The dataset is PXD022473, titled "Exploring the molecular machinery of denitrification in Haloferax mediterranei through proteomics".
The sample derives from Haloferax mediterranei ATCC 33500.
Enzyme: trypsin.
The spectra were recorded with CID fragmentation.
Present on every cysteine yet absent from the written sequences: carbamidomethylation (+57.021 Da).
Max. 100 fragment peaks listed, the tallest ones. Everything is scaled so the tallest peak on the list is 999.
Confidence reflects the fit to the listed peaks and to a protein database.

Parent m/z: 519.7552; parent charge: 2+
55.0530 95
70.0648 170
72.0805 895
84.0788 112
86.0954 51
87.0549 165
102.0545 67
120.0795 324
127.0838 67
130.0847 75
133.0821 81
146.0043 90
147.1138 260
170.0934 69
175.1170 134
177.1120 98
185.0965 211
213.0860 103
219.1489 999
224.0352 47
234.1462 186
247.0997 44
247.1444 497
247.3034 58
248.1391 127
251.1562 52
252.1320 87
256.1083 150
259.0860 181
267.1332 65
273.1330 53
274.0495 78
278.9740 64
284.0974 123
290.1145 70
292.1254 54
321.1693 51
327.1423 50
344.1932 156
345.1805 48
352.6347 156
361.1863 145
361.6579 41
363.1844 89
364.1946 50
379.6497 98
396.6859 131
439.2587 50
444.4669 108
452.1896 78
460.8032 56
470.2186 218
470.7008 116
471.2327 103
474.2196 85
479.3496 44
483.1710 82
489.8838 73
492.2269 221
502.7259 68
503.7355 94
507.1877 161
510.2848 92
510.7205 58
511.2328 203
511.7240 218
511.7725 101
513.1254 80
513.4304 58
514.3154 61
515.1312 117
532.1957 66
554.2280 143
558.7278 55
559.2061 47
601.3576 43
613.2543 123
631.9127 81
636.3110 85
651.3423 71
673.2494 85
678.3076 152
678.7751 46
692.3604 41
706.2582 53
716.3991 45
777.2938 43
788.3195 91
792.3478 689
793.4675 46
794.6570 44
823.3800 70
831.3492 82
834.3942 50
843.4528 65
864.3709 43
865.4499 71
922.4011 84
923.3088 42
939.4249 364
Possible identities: {"VFNWEESK": "90%"}
Modified residues: none
Formula: C48H67N11O15
Precursor mass error: +13.5 ppm
Bonds covered: 7 of 7
Species: Haloferax mediterranei
Peak identities:
219.1489: a2
72.0805: V immonium
792.3478: y6
247.1444: b2
939.4249: y7
120.0795: F immonium
147.1138: y1
492.2269: y4
470.2186: y7++
511.2328: parent-NH3++
234.1462: y2
87.0549: N immonium
678.3076: y5
361.1863: b3
396.6859: y6++
788.3195: b6-NH3
363.1844: y3
474.2196: y4-H2O
922.4011: y7-NH3
130.0847: y1-NH3
102.0545: E immonium
345.1805: y3-H2O